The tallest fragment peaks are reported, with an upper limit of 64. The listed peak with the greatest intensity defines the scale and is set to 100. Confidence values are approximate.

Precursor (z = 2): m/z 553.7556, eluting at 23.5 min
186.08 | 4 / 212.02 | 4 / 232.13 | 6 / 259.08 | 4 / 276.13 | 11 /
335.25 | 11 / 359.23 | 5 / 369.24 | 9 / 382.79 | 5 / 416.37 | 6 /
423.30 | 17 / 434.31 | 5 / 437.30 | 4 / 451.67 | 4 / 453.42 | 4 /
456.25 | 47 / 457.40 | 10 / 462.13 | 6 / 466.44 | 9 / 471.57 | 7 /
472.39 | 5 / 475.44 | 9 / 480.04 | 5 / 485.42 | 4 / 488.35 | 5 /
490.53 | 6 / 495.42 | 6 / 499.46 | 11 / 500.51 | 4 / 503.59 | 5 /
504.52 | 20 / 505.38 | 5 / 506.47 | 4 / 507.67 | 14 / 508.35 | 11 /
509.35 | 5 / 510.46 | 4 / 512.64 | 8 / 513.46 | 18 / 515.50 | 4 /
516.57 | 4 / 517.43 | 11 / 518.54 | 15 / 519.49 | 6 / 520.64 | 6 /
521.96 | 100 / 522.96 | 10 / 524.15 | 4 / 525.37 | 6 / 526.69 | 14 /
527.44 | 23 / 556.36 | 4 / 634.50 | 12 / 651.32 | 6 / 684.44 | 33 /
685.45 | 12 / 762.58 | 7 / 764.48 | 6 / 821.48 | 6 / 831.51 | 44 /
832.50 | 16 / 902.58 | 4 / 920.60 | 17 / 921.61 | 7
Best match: M(ox)QFEVSHGR
How sure: high, 99%
Other possibilities: none
Chemical formula: C46H71N15O15S; Mass error: -0.8 ppm; Share of listed intensity explained: 30%; Bonds covered: 5 of 8; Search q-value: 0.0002; From protein: Rho-GTPase-activating protein RGD2 (RGD2, P43556); Position in protein: 42-50; Measured neutral mass: 1105.497 Da
Identified fragments:
- 232.13: y2
- 369.24: y3
- 456.25: y4
- 684.44: y6
- 831.51: y7
- 276.13: b2
- 423.30: b3
- 651.32: b5
- 259.08: b2-17
- 457.40: y4+i
- 685.45: y6+i
- 832.50: y7+i

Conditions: Sample from Saccharomyces cerevisiae. Recorded for this sample: material: cells; treatment: DSSO crosslinking 2.5 mM; extract: GFP-Trap pull-down. Proteolysis was carried out with trypsin. Acquisition: CID on LTQ Orbitrap Velos. Low-resolution MS/MS; allow 0.5 m/z on fragment masses.